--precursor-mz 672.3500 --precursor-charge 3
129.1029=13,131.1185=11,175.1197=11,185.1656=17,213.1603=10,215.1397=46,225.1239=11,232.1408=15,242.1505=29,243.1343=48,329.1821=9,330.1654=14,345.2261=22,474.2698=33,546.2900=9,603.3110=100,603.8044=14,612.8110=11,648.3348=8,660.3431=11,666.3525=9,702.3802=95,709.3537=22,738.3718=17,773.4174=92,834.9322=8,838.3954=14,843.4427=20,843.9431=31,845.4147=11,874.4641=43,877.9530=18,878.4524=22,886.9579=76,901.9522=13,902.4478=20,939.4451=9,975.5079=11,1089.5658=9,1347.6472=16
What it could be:
#1 LQ[+0.9840]SPIKEENTTAVEEIGR: 0.75
#2 LQSPIKEENTTAVEEIGR selected as M+1: 0.25
From protein: MAP3K12-binding inhibitory protein 1 (MBIP, Q9NS73)
Fragment assignments (top candidate): y1+ = 175.1197, a2+ = 215.1397, b2-H2O+ = 225.1239, y2+ = 232.1408, b2+ = 243.1343, b3+ = 330.1654, y3+ = 345.2261, y4+ = 474.2698, y5+ = 603.3110, b11-H2O++ = 612.8110, b12-H2O++ = 648.3348, precursor-H2O+++ = 666.3525, y6+ = 702.3802, y13++ = 738.3718, y7+ = 773.4174, y15-NH3++ = 834.9322, y15++ = 843.4427, y15++ iso1 = 843.9431, y8+ = 874.4641, y16-H2O++ = 877.9530, y16-NH3++ = 878.4524, y16++ = 886.9579, y9+ = 975.5079, y10+ = 1089.5658, y12+ = 1347.6472

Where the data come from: Organism of origin: Homo sapiens. Cleavage enzyme: trypsin. Fragmentation = HCD.